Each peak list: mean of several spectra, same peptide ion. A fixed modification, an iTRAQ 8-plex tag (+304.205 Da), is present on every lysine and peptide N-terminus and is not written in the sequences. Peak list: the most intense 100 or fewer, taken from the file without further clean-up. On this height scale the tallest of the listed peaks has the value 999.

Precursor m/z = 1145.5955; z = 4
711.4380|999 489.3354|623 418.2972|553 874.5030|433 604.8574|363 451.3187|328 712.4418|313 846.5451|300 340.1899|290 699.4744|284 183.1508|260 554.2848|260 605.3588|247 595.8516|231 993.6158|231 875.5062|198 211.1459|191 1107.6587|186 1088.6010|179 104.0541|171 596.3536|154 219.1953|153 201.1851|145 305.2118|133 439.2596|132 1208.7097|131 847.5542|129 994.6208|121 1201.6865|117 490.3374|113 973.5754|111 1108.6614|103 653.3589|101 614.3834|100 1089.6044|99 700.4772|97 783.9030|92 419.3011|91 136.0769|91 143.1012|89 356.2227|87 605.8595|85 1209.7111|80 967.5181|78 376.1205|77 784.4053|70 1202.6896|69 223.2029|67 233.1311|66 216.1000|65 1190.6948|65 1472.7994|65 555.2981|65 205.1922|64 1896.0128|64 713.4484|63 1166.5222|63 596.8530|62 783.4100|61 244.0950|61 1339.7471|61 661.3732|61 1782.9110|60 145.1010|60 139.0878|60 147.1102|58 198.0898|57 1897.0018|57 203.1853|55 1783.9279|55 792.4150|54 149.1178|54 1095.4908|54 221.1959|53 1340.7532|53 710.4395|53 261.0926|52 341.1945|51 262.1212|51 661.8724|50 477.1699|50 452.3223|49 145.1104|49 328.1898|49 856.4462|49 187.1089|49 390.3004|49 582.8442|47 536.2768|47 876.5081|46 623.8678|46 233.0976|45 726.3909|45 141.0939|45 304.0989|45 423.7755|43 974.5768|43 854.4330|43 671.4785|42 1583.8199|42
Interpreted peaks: y1 +K = 451.32; y2 +Y = 614.38; y3 +P = 711.44; y3²⁺ = 356.22; y4 +Y = 874.50; y5 +V = 973.58; y6 +D = 1088.60; y7 +I = 1201.69; y10 +GDV = 1472.80; b1 +I = 418.30; b2 +A = 489.34; b4 +PI = 699.47; b5 +F = 846.55; b6 +F = 993.62; b7 +N = 1107.66; b8 +T = 1208.71; b9 +M = 1339.75; b11 +ED = 1583.82; b14 +AGA = 1782.91; b15 +L = 1896.01; b8-H2O = 1190.69; a1 = 390.30; a4 = 671.48; int. PI-CO = 183.15; int. VS = 187.11; int. NT-H2O = 198.09; int. PI = 211.15; int. NT = 216.10; int. TM = 233.10; int. DAG = 244.10; int. ME = 261.09; int. FN = 262.12; int. MGD = 304.10; int. DVI = 328.19; int. PIE = 340.19; int. MED = 376.12; int. PIEV = 439.26; int. TMED = 477.17; int. PIEVD = 554.28; int. PIEVDV = 653.36; imm(M) = 104.05; imm(Y) = 136.08; tag ion = 305.21; int. PIE isotope = 341.19; b1 isotope = 419.30; y1 isotope = 452.32; b2 isotope = 490.34; b4 isotope = 700.48; y3 isotope = 712.44; y3 2nd isotope = 713.45; b5 isotope = 847.55; y4 isotope = 875.51; y4 2nd isotope = 876.51; y5 isotope = 974.58; b6 isotope = 994.62; y6 isotope = 1089.60; b7 isotope = 1108.66; y7 isotope = 1202.69; b8 isotope = 1209.71; b9 isotope = 1340.75; b14 isotope = 1783.93; b15 isotope = 1897.00
Top candidate: IAPIFFNTMEDAGALPIEVDVSNLNMGDVIDVYPYK - 0.99
Modified residues: only the fixed ones | Theoretical neutral mass: 4578.3527 Da | Share of listed intensity explained: 74% | Cleavages seen: 19 of 35 | Protein match: Aconitate hydratase B (acnB, P36683) | Residues the ladder does not order: P3-I4, E10-D11, A12-A14, P16-M26, G27-V29

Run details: Source species: Escherichia coli. These are HCD spectra.